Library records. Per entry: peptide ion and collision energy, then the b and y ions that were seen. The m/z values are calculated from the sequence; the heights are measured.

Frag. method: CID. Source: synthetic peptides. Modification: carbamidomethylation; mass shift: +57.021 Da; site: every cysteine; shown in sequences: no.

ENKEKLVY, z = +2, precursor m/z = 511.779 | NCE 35
[
182.081/0.61 = y1+
244.093/0.07 = b2+
251.119/0.02 = b4++
281.150/0.26 = y2+
326.189/0.02 = y5++
372.188/0.05 = b3+
390.237/0.16 = y6++
394.234/0.09 = y3+
421.243/1.00 = b7++
447.258/0.68 = y7++
501.230/0.04 = b4+
522.329/0.12 = y4+
629.325/0.05 = b5+
651.371/0.18 = y5+
742.409/0.12 = b6+
779.466/0.19 = y6+
841.478/0.37 = b7+
]

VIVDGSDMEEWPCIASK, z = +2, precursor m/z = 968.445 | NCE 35
[
305.182/0.05 = y3+
418.266/0.02 = y4+
427.255/0.02 = b4+
484.277/0.01 = b5+
571.309/0.01 = b6+
578.297/0.03 = y5+
675.349/1.00 = y6+
686.336/0.05 = b7+
755.321/0.01 = y13++
812.835/0.06 = y14++
817.376/0.05 = b8+
861.429/0.43 = y7+
862.369/0.41 = y15++
918.911/0.02 = y16++
946.419/0.10 = b9+
990.471/0.18 = y8+
1075.461/0.21 = b10+
1119.514/0.16 = y9+
1250.554/0.09 = y10+
1261.541/0.50 = b11+
1358.593/0.02 = b12+
1365.581/0.08 = y11+
1452.613/0.04 = y12+
1509.635/0.08 = y13+
1518.624/0.01 = b13+
1624.662/0.09 = y14+
1631.708/0.11 = b14+
1702.745/0.06 = b15+
1723.730/0.03 = y15+
1789.777/0.02 = b16+
]

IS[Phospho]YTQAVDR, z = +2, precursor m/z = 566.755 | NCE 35
[
175.119/0.20 = y1+
281.090/0.19 = b2+
290.146/0.82 = y2+
345.182/0.04 = y6++
389.214/0.51 = y3+
426.714/0.14 = y7++
444.153/0.07 = b3+
460.251/1.00 = y4+
510.213/0.05 = y8++
545.201/0.15 = b4+
588.310/0.48 = y5+
673.259/0.14 = b5+
689.358/0.65 = y6+
744.296/0.05 = b6+
843.365/0.08 = b7+
852.421/0.57 = y7+
958.392/0.10 = b8+
1019.419/0.18 = y8+
]

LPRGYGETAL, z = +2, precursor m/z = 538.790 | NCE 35
[
203.139/0.12 = y2+
304.187/0.04 = y3+
367.245/0.03 = b3+
387.201/0.03 = b7++
424.267/0.05 = b4+
437.725/0.13 = b8++
473.243/1.00 = b9++
482.248/0.12 = y9++
490.251/0.01 = y5+
587.330/0.04 = b5+
644.352/0.02 = b6+
710.336/0.01 = y7+
773.394/0.19 = b7+
866.437/0.02 = y8+
874.442/0.23 = b8+
945.479/0.16 = b9+
963.489/0.02 = y9+
]

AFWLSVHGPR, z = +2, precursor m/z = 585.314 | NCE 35
[
175.119/0.02 = y1+
219.113/0.06 = b2+
272.172/0.12 = y2+
326.680/0.03 = y6++
329.193/0.41 = y3+
383.222/0.06 = y7++
405.192/0.34 = b3+
466.252/0.44 = y4+
476.262/1.00 = y8++
518.276/0.12 = b4+
549.796/0.19 = y9++
565.320/0.21 = y5+
605.308/0.03 = b5+
652.353/1.00 = y6+
704.377/0.03 = b6+
765.437/0.54 = y7+
841.436/0.27 = b7+
898.457/0.08 = b8+
951.516/0.27 = y8+
995.510/0.02 = b9+
]

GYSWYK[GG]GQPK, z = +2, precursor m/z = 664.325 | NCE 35
[
221.092/0.05 = b2+
244.166/0.47 = y2+
308.124/0.09 = b3+
372.224/0.07 = y3+
417.727/0.09 = y6++
429.246/0.67 = y4+
450.206/0.01 = b6++
494.203/0.05 = b4+
510.767/0.58 = y7++
542.746/0.02 = b8++
554.283/1.00 = y8++
591.272/0.08 = b9++
635.814/0.19 = y9++
657.267/0.03 = b5+
671.383/0.36 = y5+
834.447/0.90 = y6+
899.405/0.39 = b6+
956.426/0.10 = b7+
1020.526/0.29 = y7+
1084.485/0.62 = b8+
1107.558/0.18 = y8+
1181.537/0.04 = b9+
]

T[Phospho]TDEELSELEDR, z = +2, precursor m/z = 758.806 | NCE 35
[
283.069/0.05 = b2+
290.146/0.27 = y2+
374.677/0.03 = y6++
398.096/0.04 = b3+
419.188/0.36 = y3+
431.219/0.02 = y7++
495.741/0.07 = y8++
527.138/0.17 = b4+
532.273/0.55 = y4+
560.262/0.03 = y9++
617.775/0.05 = y10++
656.181/0.37 = b5+
661.315/0.49 = y5+
668.299/0.05 = y11++
748.347/1.00 = y6+
769.265/0.04 = b6+
856.297/0.10 = b7+
861.431/0.61 = y7+
985.340/0.09 = b8+
990.474/0.37 = y8+
1098.424/0.08 = b9+
1119.516/0.10 = y9+
1227.466/0.06 = b10+
1234.543/0.10 = y10+
1342.493/0.05 = b11+
]

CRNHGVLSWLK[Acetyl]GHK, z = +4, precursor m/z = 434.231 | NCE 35
[
147.113/0.12 = y1+
159.073/0.15 = b2++
171.100/0.03 = y3++
208.799/0.01 = y5+++
216.095/0.02 = b3++
242.115/0.04 = b6+++
256.153/0.18 = y4++
270.826/0.41 = y6+++
279.810/0.02 = b7+++
284.172/0.21 = y2+
299.836/0.04 = y7+++
308.820/0.07 = b8+++
313.135/0.42 = b5++
317.139/0.04 = b2+
337.531/0.04 = y8+++
341.193/0.47 = y3+
362.669/0.31 = b6++
370.554/0.13 = y9+++
370.847/0.10 = b9+++
389.561/0.08 = y10+++
405.735/0.17 = y6++
408.542/0.09 = b10+++
419.211/0.46 = b7++
449.251/0.11 = y7++
462.727/0.37 = b8++
465.243/0.07 = b11+++
473.261/0.07 = y12+++
484.251/0.06 = b12+++
505.793/0.40 = y8++
511.299/1.00 = y4+
525.295/0.12 = y13+++
529.937/0.28 = b13+++
555.767/0.54 = b9++
568.241/0.07 = b4+
583.838/0.40 = y10++
612.309/0.33 = b10++
624.383/0.33 = y5+
625.262/0.11 = b5+
652.367/0.01 = y11++
697.362/0.03 = b11++
724.331/0.03 = b6+
725.872/0.02 = b12++
810.462/0.06 = y6+
837.415/0.03 = b7+
897.494/0.03 = y7+
924.447/0.02 = b8+
]

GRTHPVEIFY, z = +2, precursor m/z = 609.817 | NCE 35
[
182.081/0.01 = y1+
324.682/0.04 = b6++
329.150/0.24 = y2+
389.204/0.49 = b7++
442.234/0.02 = y3+
445.746/1.00 = b8++
452.236/0.28 = b4+
519.280/0.98 = b9++
549.289/0.01 = b5+
571.276/0.03 = y4+
648.358/0.15 = b6+
767.397/0.13 = y6+
777.400/0.19 = b7+
890.484/0.40 = b8+
1037.553/0.04 = b9+
]

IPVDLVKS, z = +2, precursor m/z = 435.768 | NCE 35
[
211.144/0.05 = b2+
234.145/0.03 = y2+
310.213/0.02 = b3+
330.700/0.01 = y6++
333.213/0.01 = y3+
379.226/1.00 = y7++
383.247/0.02 = b7++
425.239/0.03 = b4+
446.297/0.02 = y4+
538.324/0.02 = b5+
561.324/0.08 = y5+
637.392/0.12 = b6+
660.393/0.14 = y6+
757.445/0.25 = y7+
765.487/0.03 = b7+
]

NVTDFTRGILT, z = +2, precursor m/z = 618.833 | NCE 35
[
214.119/0.06 = b2+
233.150/0.17 = y2+
315.166/0.02 = b3+
403.255/0.02 = y4+
430.193/0.02 = b4+
502.762/0.22 = b9++
512.277/0.02 = y9++
559.356/1.00 = y5+
577.262/0.03 = b5+
660.404/0.06 = y6+
678.309/0.02 = b6+
807.472/0.03 = y7+
834.410/0.07 = b7+
891.432/0.03 = b8+
922.499/0.06 = y8+
1004.516/0.77 = b9+
1023.547/0.31 = y9+
1117.600/0.05 = b10+
]

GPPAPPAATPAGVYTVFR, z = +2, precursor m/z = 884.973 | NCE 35
[
323.171/0.04 = b4+
420.224/0.02 = b5+
588.314/0.02 = b7+
659.351/0.05 = b8+
675.364/0.01 = y13++
685.367/0.02 = y5+
723.891/1.00 = y14++
760.399/0.05 = b9+
807.936/0.04 = y16++
841.457/0.01 = y7+
856.462/0.02 = y17++
1009.547/0.15 = y9+
1084.579/0.01 = b13+
1110.594/0.10 = y10+
1181.631/0.05 = y11+
1252.668/0.01 = y12+
1349.721/0.08 = y13+
1446.774/0.30 = y14+
1447.758/0.10 = b16+
1517.811/0.02 = y15+
1614.864/0.04 = y16+
]

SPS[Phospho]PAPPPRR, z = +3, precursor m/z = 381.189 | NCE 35
[
175.119/0.05 = y1+
185.092/0.51 = b2+
263.166/0.23 = y4++
311.693/0.71 = y5++
347.211/0.16 = y6++
352.090/1.00 = b3+
395.738/0.92 = y7++
428.273/0.05 = y3+
479.237/0.33 = y8++
484.223/0.05 = b9++
520.180/0.06 = b5+
525.326/0.02 = y4+
527.763/0.03 = y9++
617.233/0.01 = b6+
622.378/0.03 = y5+
]

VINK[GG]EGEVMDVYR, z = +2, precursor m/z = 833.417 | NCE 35
[
327.203/0.03 = b3+
338.182/0.18 = y2+
437.251/0.23 = y3+
552.278/0.36 = y4+
557.782/0.01 = b9++
569.341/0.13 = b4+
670.319/0.22 = y10++
683.318/0.51 = y5+
698.383/0.28 = b5+
727.341/1.00 = y11++
755.405/0.05 = b6+
782.387/0.42 = y6+
783.883/0.12 = y12++
884.447/0.14 = b7+
911.429/0.12 = y7+
968.451/0.96 = y8+
983.516/0.20 = b8+
1097.493/0.61 = y9+
1114.556/0.14 = b9+
1229.583/0.13 = b10+
1328.651/0.14 = b11+
1339.631/0.11 = y10+
1453.674/0.08 = y11+
1491.715/0.07 = b12+
]